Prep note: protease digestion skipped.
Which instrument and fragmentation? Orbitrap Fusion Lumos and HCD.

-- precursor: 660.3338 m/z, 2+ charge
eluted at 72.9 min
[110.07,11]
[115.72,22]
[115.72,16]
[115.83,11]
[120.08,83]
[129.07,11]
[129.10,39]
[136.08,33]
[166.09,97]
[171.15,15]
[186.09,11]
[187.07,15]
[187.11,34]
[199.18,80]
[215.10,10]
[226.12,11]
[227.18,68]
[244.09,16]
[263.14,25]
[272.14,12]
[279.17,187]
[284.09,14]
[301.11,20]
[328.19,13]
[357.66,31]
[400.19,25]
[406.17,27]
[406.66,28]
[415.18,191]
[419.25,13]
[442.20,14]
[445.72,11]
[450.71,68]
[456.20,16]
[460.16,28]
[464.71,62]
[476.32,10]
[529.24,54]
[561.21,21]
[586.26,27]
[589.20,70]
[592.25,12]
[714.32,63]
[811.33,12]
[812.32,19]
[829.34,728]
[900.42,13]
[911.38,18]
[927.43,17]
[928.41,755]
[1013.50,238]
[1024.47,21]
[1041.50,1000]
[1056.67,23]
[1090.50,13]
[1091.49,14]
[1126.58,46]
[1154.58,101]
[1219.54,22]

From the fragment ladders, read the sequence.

Precursor neutral mass is 1318.653 Da (m/z 660.3338, charge state 2+).

The b series goes from the N-terminus, and its starting value is a proton (1.007):
b2 272.14: +271.13 = a gap consistent with D + R
b3 400.19: +128.05 = Q
b4 529.24: +129.05 = E
b5 586.26: +57.02 = G
b6 714.32: +128.06 = Q
b7 829.34: +115.02 = D
b8 928.41: +99.07 = V
b9 1041.50: +113.09 = L/I
b10 1154.58: +113.08 = L/I
Last b ion to whole peptide (MH+, less water): 147.07 = F

These steps get as far as <gap 271.13>QEGQDVLLF, leaving the gaps open. Read L as L or I.

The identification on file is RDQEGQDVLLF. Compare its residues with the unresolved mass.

271.13: RD, 271.128 by calculation
Calculated mass 1318.652 Da; observed 1318.653 Da.

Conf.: near certain
Interpreted peaks: b9 1041.50; b8 928.41; b7 829.34; a9 1013.50; b7^2 415.18; y2 279.17; b10 1154.58; y1 166.09; Imm-F 120.08; int. LL-CO 199.18; int. LL 227.18; b6 714.32; b8^2 464.71; b4 529.24; a10 1126.58; int. DV-CO 187.11; b6^2 357.66; b7-NH3^2 406.66; b7-H2O^2 406.17; b5 586.26; b3 400.19; b9-NH3 1024.47; int. GQD 301.11; b7-NH3 812.32; b8-NH3 911.38; int. DQ 244.09; b8-NH3^2 456.20; int. EG 187.07; a8 900.42; int. DVL 328.19; b2 272.14; b7-H2O 811.33; int. GQ 186.09; int. DV 215.10